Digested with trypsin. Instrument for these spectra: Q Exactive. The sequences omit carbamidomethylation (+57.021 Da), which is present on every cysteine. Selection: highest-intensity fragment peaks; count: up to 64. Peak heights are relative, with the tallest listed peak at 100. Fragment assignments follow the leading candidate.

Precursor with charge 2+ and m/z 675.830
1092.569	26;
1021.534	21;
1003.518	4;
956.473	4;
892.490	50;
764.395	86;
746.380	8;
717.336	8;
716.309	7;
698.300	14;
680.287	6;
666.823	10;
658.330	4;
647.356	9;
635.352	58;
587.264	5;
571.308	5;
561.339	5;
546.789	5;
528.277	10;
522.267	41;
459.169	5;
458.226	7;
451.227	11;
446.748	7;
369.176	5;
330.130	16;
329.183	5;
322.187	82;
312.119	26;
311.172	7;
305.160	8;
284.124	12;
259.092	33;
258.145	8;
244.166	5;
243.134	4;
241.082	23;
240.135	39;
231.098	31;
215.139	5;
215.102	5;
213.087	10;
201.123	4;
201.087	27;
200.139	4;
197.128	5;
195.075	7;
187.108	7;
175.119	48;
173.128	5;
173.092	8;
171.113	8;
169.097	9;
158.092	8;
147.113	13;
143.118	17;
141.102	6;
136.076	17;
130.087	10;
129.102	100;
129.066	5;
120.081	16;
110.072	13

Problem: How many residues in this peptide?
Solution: It has 11 residues.

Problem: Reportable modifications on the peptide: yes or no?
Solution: No modification to report.

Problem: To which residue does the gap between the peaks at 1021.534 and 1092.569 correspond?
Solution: Delta = 71.035; match: alanine (A) (residue mass 71.037).

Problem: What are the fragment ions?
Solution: 175.119: y1 | 322.187: y2 | 764.395: y6 | 892.490: y7 | 446.748: y7^2+ | 1021.534: y8 | 1092.569: y9 | 546.789: y9^2+ | 259.092: b2 | 330.130: b3 | 459.169: b4 | 587.264: b5 | 458.226: b8^2+ | 158.092: y1-NH3 | 305.160: y2-NH3 | 746.380: y6-H2O | 1003.518: y8-H2O | 241.082: b2-H2O | 312.119: b3-H2O | 231.098: a2 | 666.823: precursor-H2O^2+ | 173.092: internal EA-CO | 197.128: internal LT-H2O | 201.087: internal EA | 215.139: internal LT | 240.135: internal EK-H2O | 258.145: internal EK | 120.081: immonium F

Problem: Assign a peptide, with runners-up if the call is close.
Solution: EEAEKNLTNFR
Probability correct: 90%

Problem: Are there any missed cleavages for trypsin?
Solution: After K5; 1 in total.

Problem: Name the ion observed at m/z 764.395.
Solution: m/z 764.395 represents y6, namely the last 6 residues (NLTNFR), charge 1+.

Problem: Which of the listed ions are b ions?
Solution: b2, b3, b4, b5 and b8.

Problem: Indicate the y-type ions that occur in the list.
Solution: y1, y2, y6, y7, y8 and y9.